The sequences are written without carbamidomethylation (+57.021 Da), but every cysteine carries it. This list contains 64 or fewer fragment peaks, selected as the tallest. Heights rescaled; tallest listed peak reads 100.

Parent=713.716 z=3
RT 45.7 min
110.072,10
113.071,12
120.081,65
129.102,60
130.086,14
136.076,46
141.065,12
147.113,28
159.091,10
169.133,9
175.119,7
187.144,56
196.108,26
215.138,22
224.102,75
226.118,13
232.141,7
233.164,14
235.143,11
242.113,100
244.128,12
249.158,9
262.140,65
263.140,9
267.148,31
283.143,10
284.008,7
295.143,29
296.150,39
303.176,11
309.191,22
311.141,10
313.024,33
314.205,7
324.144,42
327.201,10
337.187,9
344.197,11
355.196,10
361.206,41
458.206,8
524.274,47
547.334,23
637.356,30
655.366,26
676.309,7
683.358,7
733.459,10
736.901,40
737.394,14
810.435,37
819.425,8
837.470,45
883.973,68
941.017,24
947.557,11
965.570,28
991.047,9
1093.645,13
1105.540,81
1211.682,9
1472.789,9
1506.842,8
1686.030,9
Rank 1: GTTLFFYTDKKSIIYVDK 99%
Formula: C102H155N21O29 | Calculated mass: 2138.1300 Da | Matched intensity: 65% | Order not shown by the fragments: G1-T2, T3-L4, T8-D9, S12-I13
Labelled peaks:
y1: 147.113
y2: 262.140
y3: 361.206
y4: 524.274
y5: 637.356
y7: 837.470
y8: 965.570
y9: 1093.645
y9(2+): 547.334
y11(2+): 655.366
y12: 1472.789
y12(2+): 736.901
y13(2+): 810.435
y14(2+): 883.973
y16(2+): 991.047
y1-H2O: 129.102
y1-NH3: 130.086
y2-H2O: 244.128
y8-H2O: 947.557
b2-H2O: 141.065
b3-H2O: 242.113
b4-H2O: 355.196
internal TL-CO: 187.144
internal TL: 215.138
internal YV-CO: 235.143
internal YV: 263.140
internal FF-CO: 267.148
internal FY-CO: 283.143
internal FF: 295.143
internal FY: 311.141
internal SII: 314.205
internal FFY: 458.206
imm(F): 120.081
imm(Y): 136.076

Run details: Taxon: Homo sapiens. Proteins were proteolysed with trypsin. Fragmentation mode: HCD.